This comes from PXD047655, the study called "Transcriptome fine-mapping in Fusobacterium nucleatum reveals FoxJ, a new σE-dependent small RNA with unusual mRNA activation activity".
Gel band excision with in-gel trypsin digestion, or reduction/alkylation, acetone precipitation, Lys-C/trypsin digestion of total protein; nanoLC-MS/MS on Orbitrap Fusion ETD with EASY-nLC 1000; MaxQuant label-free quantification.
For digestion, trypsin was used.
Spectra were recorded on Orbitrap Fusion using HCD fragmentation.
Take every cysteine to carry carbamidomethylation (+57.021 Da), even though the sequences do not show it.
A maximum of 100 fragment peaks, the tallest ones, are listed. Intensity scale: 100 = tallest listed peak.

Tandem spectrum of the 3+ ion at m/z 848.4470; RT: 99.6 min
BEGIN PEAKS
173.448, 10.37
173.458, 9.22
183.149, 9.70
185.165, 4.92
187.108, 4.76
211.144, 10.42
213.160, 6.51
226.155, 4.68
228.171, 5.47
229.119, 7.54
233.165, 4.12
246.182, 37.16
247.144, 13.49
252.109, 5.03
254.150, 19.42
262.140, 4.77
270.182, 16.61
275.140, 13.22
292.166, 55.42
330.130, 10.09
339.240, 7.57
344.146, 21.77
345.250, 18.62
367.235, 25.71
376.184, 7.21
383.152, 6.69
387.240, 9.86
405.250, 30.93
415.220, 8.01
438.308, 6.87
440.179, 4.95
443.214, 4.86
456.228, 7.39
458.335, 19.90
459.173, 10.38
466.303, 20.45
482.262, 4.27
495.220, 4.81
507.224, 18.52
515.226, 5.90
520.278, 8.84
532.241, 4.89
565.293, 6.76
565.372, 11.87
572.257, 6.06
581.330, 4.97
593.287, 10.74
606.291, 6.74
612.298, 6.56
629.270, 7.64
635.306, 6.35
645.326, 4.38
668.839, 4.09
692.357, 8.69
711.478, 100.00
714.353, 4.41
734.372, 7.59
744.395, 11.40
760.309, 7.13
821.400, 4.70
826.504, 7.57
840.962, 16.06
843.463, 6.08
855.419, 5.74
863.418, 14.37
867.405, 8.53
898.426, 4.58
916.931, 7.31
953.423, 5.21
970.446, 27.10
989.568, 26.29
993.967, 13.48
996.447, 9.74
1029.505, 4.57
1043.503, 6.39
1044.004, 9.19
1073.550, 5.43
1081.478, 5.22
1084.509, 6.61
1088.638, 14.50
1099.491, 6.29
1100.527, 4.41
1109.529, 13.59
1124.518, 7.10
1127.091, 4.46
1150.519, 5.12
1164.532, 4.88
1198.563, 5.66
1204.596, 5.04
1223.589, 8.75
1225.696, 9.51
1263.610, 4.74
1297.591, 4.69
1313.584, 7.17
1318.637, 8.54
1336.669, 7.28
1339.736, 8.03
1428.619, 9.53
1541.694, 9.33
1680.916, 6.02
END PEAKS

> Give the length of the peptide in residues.
22 residues in total.

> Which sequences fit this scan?
YKIDDVEPIMNHVYDPGVLVVK
Confidence: very high, 99%
Alternatives: none found

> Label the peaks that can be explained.
int PI-28 = 183.149 | int VL-28 = 185.165 | int PI = 211.144 | int VL = 213.160 | y2-18 = 228.171 | int ID = 229.119 | y2 = 246.182 | int NH = 252.109 | int PGV = 254.150 | int GVL = 270.182 | b2-17 = 275.140 | b2 = 292.166 | int DDV = 330.130 | int IDD = 344.146 | y3 = 345.250 | int PGVL = 367.235 | int MNH = 383.152 | b3-18 = 387.240 | b3 = 405.250 | int IDDV = 443.214 | int PIMN = 456.228 | y4 = 458.335 | int DDVE = 459.173 | int PGVLV = 466.303 | int HVYD = 515.226 | b4 = 520.278 | int PGVLVV = 565.372 | int PIMNH = 593.287 | b5 = 635.306 | int PIMNHV = 692.357 | y7 = 711.478 | b6 = 734.372 | y8 = 826.504 | y15(2+) = 840.962 | b7 = 863.418 | b15(2+) = 916.931 | y9 = 989.568 | b17(2+) = 993.967 | b18(2+) = 1043.503 | b18(2+) 13C = 1044.004 | b9 = 1073.550 | y10 = 1088.638 | b10 = 1204.596 | y11 = 1225.696 | b11 = 1318.637 | y12 = 1339.736 | y15 = 1680.916

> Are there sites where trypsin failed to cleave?
Number missed: 1, directly after K2.

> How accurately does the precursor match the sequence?
Referenced to the computed m/z of 848.4453, the error is +2.0 ppm.

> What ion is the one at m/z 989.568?
At m/z 989.568 the ion is y9, which denotes the last 9 residues (YDPGVLVVK), charge 1+.

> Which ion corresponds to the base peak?
The peak at m/z 711.478 comes from y7, that is, the last 7 residues (PGVLVVK), charge 1+.